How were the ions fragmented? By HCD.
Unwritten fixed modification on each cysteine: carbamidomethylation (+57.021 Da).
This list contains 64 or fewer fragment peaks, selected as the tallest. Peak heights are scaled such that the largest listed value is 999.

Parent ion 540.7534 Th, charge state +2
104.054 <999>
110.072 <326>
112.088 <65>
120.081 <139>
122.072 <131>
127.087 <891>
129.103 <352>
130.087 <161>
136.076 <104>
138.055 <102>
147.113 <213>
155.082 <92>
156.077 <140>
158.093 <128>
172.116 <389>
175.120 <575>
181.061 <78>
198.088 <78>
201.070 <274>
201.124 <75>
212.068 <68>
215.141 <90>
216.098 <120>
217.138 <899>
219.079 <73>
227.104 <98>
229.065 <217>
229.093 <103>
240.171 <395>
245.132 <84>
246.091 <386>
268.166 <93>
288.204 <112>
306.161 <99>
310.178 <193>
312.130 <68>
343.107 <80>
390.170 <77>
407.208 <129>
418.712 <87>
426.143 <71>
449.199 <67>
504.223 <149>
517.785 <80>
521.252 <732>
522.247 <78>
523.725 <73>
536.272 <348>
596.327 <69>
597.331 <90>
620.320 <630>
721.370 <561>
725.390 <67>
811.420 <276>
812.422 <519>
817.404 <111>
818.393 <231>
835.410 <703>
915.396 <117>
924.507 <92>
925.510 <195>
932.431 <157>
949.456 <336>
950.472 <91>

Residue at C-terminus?
It is arginine (R).

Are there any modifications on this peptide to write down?
Nope.

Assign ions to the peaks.
175.120 (y1) | 306.161 (y2) | 407.208 (y3) | 521.252 (y4) | 620.320 (y5) | 721.370 (y6) | 835.410 (y7) | 949.456 (y8) | 246.091 (b2) | 158.093 (y1-NH3) | 504.223 (y4-NH3) | 817.404 (y7-H2O) | 818.393 (y7-NH3) | 932.431 (y8-NH3) | 229.065 (b2-NH3) | 343.107 (b3-NH3) | 198.088 (int(NT-H2O)) | 201.124 (int(TV)) | 216.098 (int(NT)) | 229.093 (int(NN)) | 104.054 (imm. M) | 112.088 (imm. R-NH3)

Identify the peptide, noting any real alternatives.
MNNTVNTMR
Confidence in the match: confident

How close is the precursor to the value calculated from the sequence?
The computed m/z is 540.7499; the error is therefore +6.5 ppm.